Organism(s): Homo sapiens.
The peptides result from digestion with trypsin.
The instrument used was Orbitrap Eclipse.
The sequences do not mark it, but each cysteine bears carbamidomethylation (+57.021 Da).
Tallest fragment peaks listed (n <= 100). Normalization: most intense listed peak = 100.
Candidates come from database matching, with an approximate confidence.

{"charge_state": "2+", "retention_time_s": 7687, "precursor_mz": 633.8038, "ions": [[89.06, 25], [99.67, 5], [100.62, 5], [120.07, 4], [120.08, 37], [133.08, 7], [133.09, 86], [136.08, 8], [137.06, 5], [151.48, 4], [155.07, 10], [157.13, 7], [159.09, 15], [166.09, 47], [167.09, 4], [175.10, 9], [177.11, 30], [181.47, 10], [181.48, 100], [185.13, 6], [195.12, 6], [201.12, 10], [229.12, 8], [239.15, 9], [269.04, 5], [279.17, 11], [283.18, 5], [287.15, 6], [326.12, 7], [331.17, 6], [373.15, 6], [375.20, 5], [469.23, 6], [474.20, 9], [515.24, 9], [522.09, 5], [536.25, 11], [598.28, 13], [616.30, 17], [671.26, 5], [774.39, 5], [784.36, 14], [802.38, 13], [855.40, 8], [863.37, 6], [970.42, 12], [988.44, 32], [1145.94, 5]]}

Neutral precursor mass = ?
1265.593 Da, obtained as 2 × (m/z − 1.00728).

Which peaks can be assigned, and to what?
166.09	y1
279.17	y2
185.13	b2
515.24	b6
616.30	b7
802.38	b8
988.44	b10
598.28	b7-18
784.36	b8-18
855.40	b9-18
970.42	b10-18
157.13	a2
373.15	int(WAD)
474.20	int(TWAD)
120.08	immonium F
159.09	immonium W
167.09	y1 M+1

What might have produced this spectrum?
LASDGATWADIF
How sure: 99%
Next best: none in contention